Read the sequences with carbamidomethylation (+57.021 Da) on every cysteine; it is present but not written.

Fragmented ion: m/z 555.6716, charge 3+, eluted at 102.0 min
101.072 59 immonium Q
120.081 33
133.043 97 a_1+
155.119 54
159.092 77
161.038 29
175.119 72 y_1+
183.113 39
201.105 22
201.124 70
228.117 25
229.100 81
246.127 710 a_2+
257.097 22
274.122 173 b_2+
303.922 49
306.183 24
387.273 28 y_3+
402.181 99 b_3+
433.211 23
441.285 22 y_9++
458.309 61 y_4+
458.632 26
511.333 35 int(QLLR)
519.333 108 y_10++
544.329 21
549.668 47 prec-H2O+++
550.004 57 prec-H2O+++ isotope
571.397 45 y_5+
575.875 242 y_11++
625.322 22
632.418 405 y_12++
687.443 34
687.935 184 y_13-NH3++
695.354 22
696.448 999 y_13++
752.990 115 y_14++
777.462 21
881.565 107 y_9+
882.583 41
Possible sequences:
1. CLQLLRPGGVLAVLR, 99%
Chemical formula: C74H133N23O18S; Calculated monoisotopic mass: 1663.9920 Da; Mass error: +0.6 ppm; Matched intensity: 83%; Bond coverage: 10 of 14; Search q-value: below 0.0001; Source protein: Catechol O-methyltransferase domain-containing protein 1 (Comtd1, Q8BIG7); Residues: 198-212; Stretches of unproven order: P7-V10, V13-L14

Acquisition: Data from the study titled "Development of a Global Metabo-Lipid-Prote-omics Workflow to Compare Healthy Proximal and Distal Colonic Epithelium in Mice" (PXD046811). The biological material was derived from Mus musculus. Conditions of this sample: genotype: wild type; health: healthy. Digestion: trypsin. Acquired on Q Exactive HF-X with HCD.